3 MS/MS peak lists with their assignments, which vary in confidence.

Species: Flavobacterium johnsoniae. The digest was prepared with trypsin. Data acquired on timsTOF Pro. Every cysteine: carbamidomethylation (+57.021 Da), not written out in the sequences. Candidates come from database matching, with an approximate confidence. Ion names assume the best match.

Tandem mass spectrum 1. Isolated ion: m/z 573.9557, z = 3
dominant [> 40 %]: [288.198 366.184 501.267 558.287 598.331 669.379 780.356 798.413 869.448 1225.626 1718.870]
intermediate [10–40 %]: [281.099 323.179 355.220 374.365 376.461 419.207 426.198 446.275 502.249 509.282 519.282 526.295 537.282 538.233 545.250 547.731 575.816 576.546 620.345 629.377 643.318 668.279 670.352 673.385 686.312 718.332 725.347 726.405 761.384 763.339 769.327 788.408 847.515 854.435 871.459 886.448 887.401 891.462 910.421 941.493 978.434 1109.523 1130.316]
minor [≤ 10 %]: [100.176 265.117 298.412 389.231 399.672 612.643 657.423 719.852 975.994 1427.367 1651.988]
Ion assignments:
288.198	y2 +LR
598.331	y4 +YF
669.379	y5 +A
798.413	y6 +E
869.448	y7 +A
519.282	b4
780.356	b6 +M[+15.9949]N
501.267	b4-H2O
763.339	b6-NH3
538.233	internal-YLM[+15.9949]N
Shortlist:
1. EIYLM[+15.9949]NAAEAYFLR [0.99]
Formula: C79H118N18O23S
Error: +6.7 ppm
Protein's organism: Flavobacterium johnsoniae

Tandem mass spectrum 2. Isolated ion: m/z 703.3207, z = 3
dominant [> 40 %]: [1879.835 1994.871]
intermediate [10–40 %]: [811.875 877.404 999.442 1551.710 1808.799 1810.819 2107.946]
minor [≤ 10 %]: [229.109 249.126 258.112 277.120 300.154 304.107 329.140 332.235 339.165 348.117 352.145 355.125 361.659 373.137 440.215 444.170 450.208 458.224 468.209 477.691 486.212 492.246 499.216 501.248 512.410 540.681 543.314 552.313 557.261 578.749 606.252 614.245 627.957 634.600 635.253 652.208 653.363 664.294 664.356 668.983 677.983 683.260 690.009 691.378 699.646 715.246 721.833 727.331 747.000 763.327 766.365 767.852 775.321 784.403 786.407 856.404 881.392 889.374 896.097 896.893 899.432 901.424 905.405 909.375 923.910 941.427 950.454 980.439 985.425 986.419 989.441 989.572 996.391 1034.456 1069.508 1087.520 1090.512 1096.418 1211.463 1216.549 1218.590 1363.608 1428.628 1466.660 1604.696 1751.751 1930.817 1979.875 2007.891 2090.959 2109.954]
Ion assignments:
332.235	y3 +KGK
552.313	y5 +GY
653.363	y6 +T
784.403	y7 +M
899.432	y8 +D
1087.520	y10 +ST
1216.549	y11 +E
1363.608	y12 +F
1551.710	y14 +ST
811.875	y15++ +A
1751.751	y16 +E
1808.799	y17 +G
1879.835	y18 +A
1994.871	y19 +D
300.154	b3 +IDA
486.212	b5 +GE
557.261	b6 +A
1069.508	y10-H2O
767.852	y14-NH3++
989.441	y19-NH3++
339.165	b4-H2O
468.209	b5-H2O
727.331	b8-H2O
458.224	a5
2107.946	precursor
249.126	internal-TF
277.120	internal-FE
373.137	internal-DAGE
Shortlist:
1. IDAGEASTFESTDMTGYKGK [0.99]
Formula: C89H138N22O35S
Error: -0.6 ppm
Protein's organism: Flavobacterium johnsoniae

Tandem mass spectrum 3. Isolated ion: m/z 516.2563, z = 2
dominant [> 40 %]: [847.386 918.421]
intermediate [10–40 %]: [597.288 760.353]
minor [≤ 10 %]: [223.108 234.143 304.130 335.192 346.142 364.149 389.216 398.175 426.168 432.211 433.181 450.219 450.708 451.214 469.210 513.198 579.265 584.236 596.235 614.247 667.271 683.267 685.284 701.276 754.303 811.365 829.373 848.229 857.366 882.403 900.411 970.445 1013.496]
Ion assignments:
234.143	y2 +SK
335.192	y3 +T
450.219	y4 +D
597.288	y5 +F
760.353	y6 +Y
847.386	y7 +S
918.421	y8 +A
432.211	y4-H2O
829.373	y7-H2O
900.411	y8-H2O
450.708	y8-H2O++
346.142	internal-FDT-H2O
364.149	internal-FDT
426.168	internal-YFD
469.210	internal-ASYF
513.198	internal-SYFD
Shortlist:
1. LASYFDTSK [0.50]
2. IASYFDTSK [0.50]